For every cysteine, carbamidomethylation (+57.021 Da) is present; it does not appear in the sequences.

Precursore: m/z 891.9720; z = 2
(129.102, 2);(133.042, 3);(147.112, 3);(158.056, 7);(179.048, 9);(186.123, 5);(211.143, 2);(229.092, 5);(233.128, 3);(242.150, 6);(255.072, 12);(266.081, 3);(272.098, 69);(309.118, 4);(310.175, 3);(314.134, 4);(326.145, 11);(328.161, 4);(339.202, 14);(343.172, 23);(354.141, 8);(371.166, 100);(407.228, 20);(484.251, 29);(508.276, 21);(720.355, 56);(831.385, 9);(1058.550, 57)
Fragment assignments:
147.11	y1
310.18	y2
407.23	y3
508.28	y4
720.36	y6
1058.55	y9
158.06	b1
272.10	b2
371.17	b3
484.25	b4
129.10	y1-H2O
831.39	y7-NH3
255.07	b2-NH3
354.14	b3-NH3
343.17	a3
211.14	int. PL
242.15	int. LQ
314.13	int. PDT
339.20	int. LQP
Hits:
#1 [Carbamyl]-NNVILQPLQPDTPYK, probability 85%
Modified residues: carbamylation on the N-terminus | Theoretical neutral mass: 1781.9312 Da | Precursor error: -1.0 ppm | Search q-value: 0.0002 | Taxon: Homo sapiens | Order not shown by the fragments: L5-Q6, P7-Q9, P10-D11

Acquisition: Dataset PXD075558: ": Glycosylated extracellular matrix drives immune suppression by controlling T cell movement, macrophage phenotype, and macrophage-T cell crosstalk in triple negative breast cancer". The sample was obtained from Homo sapiens. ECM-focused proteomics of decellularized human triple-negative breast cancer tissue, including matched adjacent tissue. Proteins were cut into peptides with trypsin. The spectra were recorded on Q Exactive.